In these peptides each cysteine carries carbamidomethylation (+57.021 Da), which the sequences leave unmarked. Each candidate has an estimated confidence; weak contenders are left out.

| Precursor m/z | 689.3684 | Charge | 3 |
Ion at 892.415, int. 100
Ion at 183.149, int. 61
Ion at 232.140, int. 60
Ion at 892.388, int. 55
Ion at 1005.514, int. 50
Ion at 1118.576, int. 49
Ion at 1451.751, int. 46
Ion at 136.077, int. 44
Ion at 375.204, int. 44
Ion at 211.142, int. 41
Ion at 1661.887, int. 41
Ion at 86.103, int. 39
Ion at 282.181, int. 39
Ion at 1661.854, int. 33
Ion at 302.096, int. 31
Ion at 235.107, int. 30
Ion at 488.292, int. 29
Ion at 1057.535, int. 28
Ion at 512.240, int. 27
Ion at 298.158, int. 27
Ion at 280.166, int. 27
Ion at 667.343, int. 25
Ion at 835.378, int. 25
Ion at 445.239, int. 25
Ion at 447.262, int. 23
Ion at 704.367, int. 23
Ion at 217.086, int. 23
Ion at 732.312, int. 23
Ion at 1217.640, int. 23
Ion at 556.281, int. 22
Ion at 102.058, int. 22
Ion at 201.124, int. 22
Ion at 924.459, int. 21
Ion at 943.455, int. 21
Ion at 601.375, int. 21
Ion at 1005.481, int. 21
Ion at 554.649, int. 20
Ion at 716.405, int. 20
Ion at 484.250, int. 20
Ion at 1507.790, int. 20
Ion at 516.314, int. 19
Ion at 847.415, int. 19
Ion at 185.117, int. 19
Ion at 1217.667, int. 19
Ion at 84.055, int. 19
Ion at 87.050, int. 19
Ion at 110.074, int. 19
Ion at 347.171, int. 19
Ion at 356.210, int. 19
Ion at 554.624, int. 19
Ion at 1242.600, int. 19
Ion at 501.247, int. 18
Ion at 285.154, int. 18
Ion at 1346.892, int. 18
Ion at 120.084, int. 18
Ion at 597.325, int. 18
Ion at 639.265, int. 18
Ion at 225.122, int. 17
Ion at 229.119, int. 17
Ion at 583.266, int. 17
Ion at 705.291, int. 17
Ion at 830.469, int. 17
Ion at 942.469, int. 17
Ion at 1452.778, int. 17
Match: none found
Observed mass: 2065.083 Da

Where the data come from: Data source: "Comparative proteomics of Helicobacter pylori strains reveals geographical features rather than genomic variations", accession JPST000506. Sample conditions: organism: Helicobacter pylori. Digestion protease: trypsin.